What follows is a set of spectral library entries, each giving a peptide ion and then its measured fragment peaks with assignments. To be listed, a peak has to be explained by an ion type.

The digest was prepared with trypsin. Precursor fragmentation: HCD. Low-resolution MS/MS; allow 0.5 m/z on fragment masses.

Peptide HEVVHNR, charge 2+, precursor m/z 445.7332
mz:239.16 int:0.403 "a2"
mz:249.07 int:0.257 "b2-H2O"
mz:267.16 int:0.667 "b2"
mz:272.21 int:0.137 "y2-NH3"
mz:289.16 int:0.130 "y2"
mz:348.17 int:0.215 "b3-H2O"
mz:366.16 int:0.174 "b3"
mz:409.21 int:0.107 "y3-NH3"
mz:426.26 int:0.136 "y3"
mz:436.76 int:0.131 "precursor-H2O++"
mz:465.22 int:0.081 "b4"
mz:525.40 int:0.504 "y4"
mz:624.38 int:1.000 "y5"
mz:735.44 int:0.075 "y6-H2O"
mz:736.41 int:0.078 "y6-NH3"
mz:753.44 int:0.978 "y6"
mz:754.48 int:0.114 "y6 isotope"
P(correct): 99%